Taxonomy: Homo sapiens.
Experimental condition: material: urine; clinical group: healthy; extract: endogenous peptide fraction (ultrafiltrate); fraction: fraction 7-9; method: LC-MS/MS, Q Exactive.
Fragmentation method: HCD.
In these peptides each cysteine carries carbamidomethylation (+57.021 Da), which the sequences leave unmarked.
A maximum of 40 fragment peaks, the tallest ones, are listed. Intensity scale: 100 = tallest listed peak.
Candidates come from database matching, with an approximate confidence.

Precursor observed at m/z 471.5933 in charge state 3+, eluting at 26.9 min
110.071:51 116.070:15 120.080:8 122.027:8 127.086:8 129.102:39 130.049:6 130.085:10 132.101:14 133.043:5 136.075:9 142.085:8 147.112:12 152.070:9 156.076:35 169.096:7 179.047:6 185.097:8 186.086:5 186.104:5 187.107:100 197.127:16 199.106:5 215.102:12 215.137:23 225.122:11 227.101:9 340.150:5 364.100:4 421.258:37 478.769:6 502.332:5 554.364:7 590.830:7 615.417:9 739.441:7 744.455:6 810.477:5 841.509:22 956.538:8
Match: N(deam)VEIDPEIQKVK
Confidence in the match: firm
Other candidates: none close
Chemical formula: C62H105N15O22
Mass error: +1.6 ppm
Intensity explained: 50%
Species: Homo sapiens
What each peak is: 187.107 a2; 129.102 y1-H2O; 421.258 y7++; 841.509 y7; 215.102 b2; 147.112 y1; 130.085 y1-NH3; 227.101 internal PE; 615.417 y5; 956.538 y8; 590.830 y10-H2O++; 744.455 y6; 478.769 y8++; 199.106 internal PE-CO; 502.332 y4